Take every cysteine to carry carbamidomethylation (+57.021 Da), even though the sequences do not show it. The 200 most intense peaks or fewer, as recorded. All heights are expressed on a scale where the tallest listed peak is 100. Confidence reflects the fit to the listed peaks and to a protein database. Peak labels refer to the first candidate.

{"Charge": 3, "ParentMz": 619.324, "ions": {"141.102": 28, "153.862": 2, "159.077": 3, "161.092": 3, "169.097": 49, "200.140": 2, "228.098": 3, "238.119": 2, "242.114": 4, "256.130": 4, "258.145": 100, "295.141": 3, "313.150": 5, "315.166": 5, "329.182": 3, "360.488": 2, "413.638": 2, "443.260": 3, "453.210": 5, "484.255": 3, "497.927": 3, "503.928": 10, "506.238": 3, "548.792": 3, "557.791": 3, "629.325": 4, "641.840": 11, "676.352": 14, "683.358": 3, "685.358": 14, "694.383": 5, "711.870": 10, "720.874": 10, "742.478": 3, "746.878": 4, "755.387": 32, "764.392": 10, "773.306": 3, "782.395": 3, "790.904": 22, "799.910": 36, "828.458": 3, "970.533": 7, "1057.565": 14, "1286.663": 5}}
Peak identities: y2 +AA at 161.092; y3 +P at 258.145; y4 +A at 329.182; b2 +KA at 200.140; b3 +D at 315.166; b4 +K at 443.260; b6 +AD at 629.325; b8 +KA at 828.458; b10 +AA at 970.533; b11 +S at 1057.565; b12++ +G at 557.791; b14++ +PA at 641.840; b15++ +S at 685.358; b16++ +A at 720.874; b17++ +S at 764.392; b18++ +A at 799.910; b12-H2O++ at 548.792; b15-H2O++ at 676.352; b16-H2O++ at 711.870; b17-H2O++ at 755.387; b18-H2O++ at 790.904; internal-PA-CO at 141.102; internal-AS at 159.077; internal-PA at 169.097; internal-PAS-H2O at 238.119; internal-SGP at 242.114; internal-PAS at 256.130; internal-ASGP at 313.150
Peptide call: KADKADKAAASGPASASAPAA
Reliability: very strong, 99%
Formula: C77H130N24O29
Matched intensity: 87%
Cleavages seen: 14 of 20
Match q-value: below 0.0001
Protein match: Integral membrane protein 2C (Itm2c, Q91VK4)
Residues: 14-34
Observed mass: 1854.950 Da
Order not shown by the fragments: K1-A2, A5-D6, K7-A8, P13-A14

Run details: Note that the peptides were measured with no protease digestion. MS/MS acquired on Q Exactive.